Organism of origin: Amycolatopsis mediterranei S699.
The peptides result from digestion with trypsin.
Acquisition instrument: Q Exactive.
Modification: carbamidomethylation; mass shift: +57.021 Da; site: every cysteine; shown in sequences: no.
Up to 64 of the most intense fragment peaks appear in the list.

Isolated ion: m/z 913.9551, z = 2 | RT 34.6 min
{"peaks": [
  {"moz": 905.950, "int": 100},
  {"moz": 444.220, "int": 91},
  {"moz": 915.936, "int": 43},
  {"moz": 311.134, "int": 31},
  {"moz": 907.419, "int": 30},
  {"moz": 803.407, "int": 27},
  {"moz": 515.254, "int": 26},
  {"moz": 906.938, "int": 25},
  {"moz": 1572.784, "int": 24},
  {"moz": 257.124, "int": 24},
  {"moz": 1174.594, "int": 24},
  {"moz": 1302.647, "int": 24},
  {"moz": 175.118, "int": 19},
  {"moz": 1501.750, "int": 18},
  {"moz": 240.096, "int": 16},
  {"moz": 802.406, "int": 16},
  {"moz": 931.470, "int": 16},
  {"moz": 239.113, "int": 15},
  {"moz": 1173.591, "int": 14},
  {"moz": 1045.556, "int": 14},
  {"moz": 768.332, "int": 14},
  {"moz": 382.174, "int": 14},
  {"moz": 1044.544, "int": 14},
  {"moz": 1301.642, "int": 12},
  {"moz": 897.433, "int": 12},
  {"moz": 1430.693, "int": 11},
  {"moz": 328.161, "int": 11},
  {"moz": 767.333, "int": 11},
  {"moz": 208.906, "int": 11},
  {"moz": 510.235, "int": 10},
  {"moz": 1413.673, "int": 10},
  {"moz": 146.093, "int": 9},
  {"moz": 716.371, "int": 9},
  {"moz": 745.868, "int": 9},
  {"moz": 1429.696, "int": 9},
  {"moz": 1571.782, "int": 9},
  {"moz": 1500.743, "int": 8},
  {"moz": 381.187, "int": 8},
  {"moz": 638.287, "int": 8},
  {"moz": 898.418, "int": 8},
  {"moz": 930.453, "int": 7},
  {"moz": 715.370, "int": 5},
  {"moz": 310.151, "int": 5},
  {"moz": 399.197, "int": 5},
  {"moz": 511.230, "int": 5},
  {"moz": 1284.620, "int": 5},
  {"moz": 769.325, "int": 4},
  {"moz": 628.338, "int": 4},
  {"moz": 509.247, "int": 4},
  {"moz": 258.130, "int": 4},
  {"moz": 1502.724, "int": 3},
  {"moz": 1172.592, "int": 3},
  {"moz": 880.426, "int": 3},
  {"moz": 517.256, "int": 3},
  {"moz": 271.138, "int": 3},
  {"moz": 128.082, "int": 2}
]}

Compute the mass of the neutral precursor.
1825.896 Da, calculated as (m/z − 1.00728) × 2.

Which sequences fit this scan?
* QQAAQQELQSSLAPGDR: firm, 99%

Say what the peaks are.
175.118 [y1 +R] | 444.220 [y4 +PGD] | 515.254 [y5 +A] | 628.338 [y6 +L] | 715.370 [y7 +S] | 802.406 [y8 +S] | 930.453 [y9 +Q] | 1172.592 [y11 +EL] | 257.124 [b2 +QQ] | 328.161 [b3 +A] | 399.197 [b4 +A] | 897.433 [b8] | 239.113 [b2-H2O] | 240.096 [b2-NH3] | 310.151 [b3-H2O] | 311.134 [b3-NH3] | 381.187 [b4-H2O] | 382.174 [b4-NH3] | 509.247 [b5-H2O] | 510.235 [b5-NH3] | 638.287 [b6-NH3] | 767.333 [b7-NH3] | 271.138 [internal-QAA]

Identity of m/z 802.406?
m/z 802.406 corresponds to y8, i.e. the last 8 residues (SSLAPGDR), charge 1+.

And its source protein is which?
Preprotein translocase, YajC subunit (RAM_26990, A0A9R0UAP6), residues 24 to 40.

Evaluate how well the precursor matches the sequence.
A theoretical m/z of 913.9532 puts the error at +2.1 ppm.

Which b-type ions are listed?
b2, b3, b4 and b8.